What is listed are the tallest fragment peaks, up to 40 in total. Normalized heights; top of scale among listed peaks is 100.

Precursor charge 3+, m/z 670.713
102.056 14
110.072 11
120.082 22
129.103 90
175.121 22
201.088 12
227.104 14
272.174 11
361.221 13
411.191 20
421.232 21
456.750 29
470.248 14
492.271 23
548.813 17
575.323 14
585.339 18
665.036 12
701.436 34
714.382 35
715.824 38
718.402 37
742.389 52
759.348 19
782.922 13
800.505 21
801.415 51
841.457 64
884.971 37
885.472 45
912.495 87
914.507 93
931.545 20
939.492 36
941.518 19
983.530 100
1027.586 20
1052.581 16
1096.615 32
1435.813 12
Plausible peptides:
* KIGFEPELLAAVD[-18.0106]EVNKR	moderate
* KIGFEPELLAAVDE[-18.0106]VNKR	very weak
Precursor neutral mass: 2009.117 Da
Fragment annotation under the best match:
imm E 102.056
imm F 120.082
y1 175.121
int. EP 227.104
y7++ 421.232
y8++ 456.750
y9++ 492.271
y10++ 548.813
b5 575.323
b11++ 585.339
p-NH3+++ 665.036
y13++ 718.402
y6 742.389
y14++ 782.922
b7 801.415
y7 841.457
y16++ 884.971
y16++ isotope 885.472
y8 912.495
b8 914.507
y17++ 941.518
y9 983.530
b9 1027.586
y10 1096.615
y13 1435.813

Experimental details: Mid-exponential cells pelleted, sonicated, reduced (DTT), urea-denatured, acrylamide-alkylated, protein aggregation capture on magnetic beads, on-bead trypsin digestion, C8 cleanup; label-free nLC-MS/MS on Orbitrap Exploris 480. Sample conditions: material: cells; genotype: wild type; treatment: electron donor: ethanol; dose: 20 mM; medium: sulfate basal medium with cobalt and vitamin B12; time: mid-exponential phase. Protease used: trypsin. The spectra come from Orbitrap Exploris 480, and fragmentation was by HCD.